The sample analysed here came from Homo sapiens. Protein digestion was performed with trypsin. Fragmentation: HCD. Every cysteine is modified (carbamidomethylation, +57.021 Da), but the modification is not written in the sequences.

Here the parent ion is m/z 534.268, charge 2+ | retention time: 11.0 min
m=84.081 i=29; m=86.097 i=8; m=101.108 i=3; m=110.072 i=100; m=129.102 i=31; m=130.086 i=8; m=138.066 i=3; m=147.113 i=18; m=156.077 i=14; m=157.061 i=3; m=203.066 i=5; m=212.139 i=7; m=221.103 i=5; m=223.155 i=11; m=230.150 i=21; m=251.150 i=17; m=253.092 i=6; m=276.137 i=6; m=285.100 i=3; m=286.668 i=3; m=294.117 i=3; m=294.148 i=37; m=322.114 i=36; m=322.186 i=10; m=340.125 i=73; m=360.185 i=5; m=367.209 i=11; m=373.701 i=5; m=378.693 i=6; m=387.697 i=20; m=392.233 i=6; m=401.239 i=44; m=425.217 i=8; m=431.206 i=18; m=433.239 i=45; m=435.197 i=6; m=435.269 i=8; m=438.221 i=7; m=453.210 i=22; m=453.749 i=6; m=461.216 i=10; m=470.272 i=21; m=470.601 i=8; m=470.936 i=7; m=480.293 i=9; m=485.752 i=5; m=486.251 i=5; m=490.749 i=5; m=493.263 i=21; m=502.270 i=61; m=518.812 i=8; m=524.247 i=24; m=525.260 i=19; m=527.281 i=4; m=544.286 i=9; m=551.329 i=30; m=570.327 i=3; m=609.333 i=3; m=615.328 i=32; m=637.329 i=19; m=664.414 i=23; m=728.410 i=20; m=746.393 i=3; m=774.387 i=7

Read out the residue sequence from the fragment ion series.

Converting the precursor at m/z 534.268 (2+) to neutral mass gives 1066.521 Da.

y-ion ladder, read starting at the C-terminus, from H2O plus a proton (19.018):
y1 147.113: +128.095 = K
y2 294.148: +147.035 = M(+15.99)
y3 431.206: +137.058 = H
y4 544.286: +113.080 = L/I
y5 615.328: +71.042 = A
y6 728.410: +113.082 = L/I
Gap from the last y ion to MH+: 339.12 = a gap, not read here

Stepping through the b ions from the N-terminus, beginning from a proton (1.007):
b2 203.066: +202.059 = tentatively A + M, or D + S, order unknown
b3 340.125: +137.059 = H
b4 453.210: +113.085 = L/I
b5 524.247: +71.037 = A
b6 637.329: +113.082 = L/I
b7 774.387: +137.058 = H
Last b ion to MH+ minus water: 275.13 = tentatively F + Q, or K + M(+15.99), order unknown

These steps get as far as [202.059]HLALHM[+15.9949]K, leaving the gaps open. Mass does not tell L from I, so L stands for either.

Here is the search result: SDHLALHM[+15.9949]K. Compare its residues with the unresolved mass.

The gap of 202.059 is SD, calculated 202.059.
Total: 1066.523 Da calculated, 1066.521 Da from the precursor.

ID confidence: 0.99
Interpreted peaks: 147.113 y1 | 294.148 y2 | 431.206 y3 | 544.286 y4 | 615.328 y5 | 728.410 y6 | 433.239 y7^2 | 490.749 y8^2 | 203.066 b2 | 340.125 b3 | 453.210 b4 | 524.247 b5 | 637.329 b6 | 774.387 b7 | 387.697 b7^2 | 461.216 b8^2 | 129.102 y1-18 | 130.086 y1-17 | 230.150 y2-64 | 276.137 y2-18 | 367.209 y3-64 | 480.293 y4-64 | 551.329 y5-64 | 664.414 y6-64 | 401.239 y7-64^2 | 322.114 b3-18 | 435.197 b4-18 | 378.693 b7-18^2 | 425.217 a4 | 609.333 a6 | 746.393 a7 | 502.270 prec-64^2 | 525.260 prec-18^2 | 223.155 internal HL-28 | 251.150 internal HL | 253.092 internal DH | 285.100 internal HM[+15.9949] | 322.186 internal HLA | 435.269 internal HLAL | 84.081 imm. K-17 | 86.097 imm. L/I | 101.108 imm. K | 110.072 imm. H